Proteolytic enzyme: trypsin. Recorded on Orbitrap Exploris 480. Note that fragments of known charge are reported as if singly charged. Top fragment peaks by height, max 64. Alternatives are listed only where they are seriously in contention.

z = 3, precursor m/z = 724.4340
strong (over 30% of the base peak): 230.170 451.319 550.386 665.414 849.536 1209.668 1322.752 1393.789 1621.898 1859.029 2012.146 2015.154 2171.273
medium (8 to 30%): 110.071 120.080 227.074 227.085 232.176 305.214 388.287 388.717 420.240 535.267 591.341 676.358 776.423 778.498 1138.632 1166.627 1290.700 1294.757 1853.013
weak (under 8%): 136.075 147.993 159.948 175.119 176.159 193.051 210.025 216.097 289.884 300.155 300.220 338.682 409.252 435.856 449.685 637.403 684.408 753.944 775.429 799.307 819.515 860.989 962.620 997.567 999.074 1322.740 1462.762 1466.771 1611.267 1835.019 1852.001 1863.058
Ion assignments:
451.32 → y1
550.39 → y2
665.41 → y3
778.50 → y4
849.54 → y5
962.62 → y6
420.24 → b1
535.27 → b2
1138.63 → b5
1209.67 → b6
1322.75 → b7
1393.79 → b8
753.94 → b9^2
1621.90 → b10
860.99 → b11^2
1294.76 → a7
2171.27 → parent
300.16 → internal ALD
305.21 → tag ion
Proposed sequence: [TMTpro]-DDK[TMTpro]GNAIALDVK[TMTpro]
Est. probability: 0.99
PTMs: a TMTpro tag on the N-terminus, a TMTpro tag on K3 and a TMTpro tag on K12 | Mass error: +1.0 ppm | Explained intensity: 52% | Backbone bonds with an ion: 9 of 11 | Precursor neutral mass: 2170.280 Da | Residues whose order the peaks leave open: K3-N5